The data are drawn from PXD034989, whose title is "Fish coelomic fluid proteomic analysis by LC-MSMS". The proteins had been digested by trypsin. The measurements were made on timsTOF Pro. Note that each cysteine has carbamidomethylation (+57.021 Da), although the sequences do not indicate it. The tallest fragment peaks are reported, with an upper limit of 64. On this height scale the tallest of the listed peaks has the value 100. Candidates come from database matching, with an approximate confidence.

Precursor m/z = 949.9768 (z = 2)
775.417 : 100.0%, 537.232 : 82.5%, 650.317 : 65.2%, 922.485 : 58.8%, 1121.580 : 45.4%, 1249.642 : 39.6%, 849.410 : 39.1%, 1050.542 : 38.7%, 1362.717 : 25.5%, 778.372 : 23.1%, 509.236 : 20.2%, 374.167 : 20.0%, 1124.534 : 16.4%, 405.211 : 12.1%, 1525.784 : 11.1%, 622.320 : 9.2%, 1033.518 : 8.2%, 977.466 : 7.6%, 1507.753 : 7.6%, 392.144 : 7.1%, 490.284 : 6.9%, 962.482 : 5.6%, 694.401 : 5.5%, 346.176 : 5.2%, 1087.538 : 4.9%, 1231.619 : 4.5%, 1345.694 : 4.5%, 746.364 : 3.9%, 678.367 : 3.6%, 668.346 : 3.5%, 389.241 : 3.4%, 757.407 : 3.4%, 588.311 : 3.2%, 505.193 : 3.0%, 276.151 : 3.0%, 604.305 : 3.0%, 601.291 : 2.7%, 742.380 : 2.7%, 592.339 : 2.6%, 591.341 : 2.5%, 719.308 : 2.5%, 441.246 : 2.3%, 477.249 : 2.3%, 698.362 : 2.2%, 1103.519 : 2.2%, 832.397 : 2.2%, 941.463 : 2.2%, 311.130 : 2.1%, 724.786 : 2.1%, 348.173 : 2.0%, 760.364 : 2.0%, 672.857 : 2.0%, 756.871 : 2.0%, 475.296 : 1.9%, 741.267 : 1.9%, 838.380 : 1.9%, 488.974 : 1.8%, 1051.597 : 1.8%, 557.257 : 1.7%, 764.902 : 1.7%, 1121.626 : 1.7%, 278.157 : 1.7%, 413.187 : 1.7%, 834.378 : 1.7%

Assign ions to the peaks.
276.15 y2 +EK | 389.24 y3 +L | 490.28 y4 +T | 678.37 y6 +ST | 775.42 y7 +P | 922.49 y8 +F | 1050.54 y9 +Q | 1121.58 y10 +A | 1249.64 y11 +Q | 1362.72 y12 +L | 1525.78 y13 +Y | 374.17 b3 +(pyro)-QYV | 537.23 b4 +Y | 650.32 b5 +L | 778.37 b6 +Q | 849.41 b7 +A | 977.47 b8 +Q | 1124.53 b9 +F | 757.41 y7-18 | 1033.52 y9-17 | 1231.62 y11-18 | 1345.69 y12-17 | 672.86 y12-18(2+) | 1507.75 y13-18 | 760.36 b6-18 | 346.18 a3 | 509.24 a4 | 622.32 a5 | 941.46 precursor-17(2+) | 405.21 int(YLQ) | 441.25 int(LQAQ)

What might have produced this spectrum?
(pyro)-QYVYLQAQFPSTTLEK, 0.99

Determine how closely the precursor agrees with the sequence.
Taking 949.9804 as the calculated m/z, the error equals -3.8 ppm.

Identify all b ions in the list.
b3, b4, b5, b6, b7, b8 and b9.

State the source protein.
Complement C3-like (LOC113097362, A0A6P6PBT4, Carassius auratus), residues 108 to 123 (not unique: other genes encoding it, 2).

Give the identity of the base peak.
m/z 775.417 is identified as y7, representing the last 7 residues (PSTTLEK), charge 1+.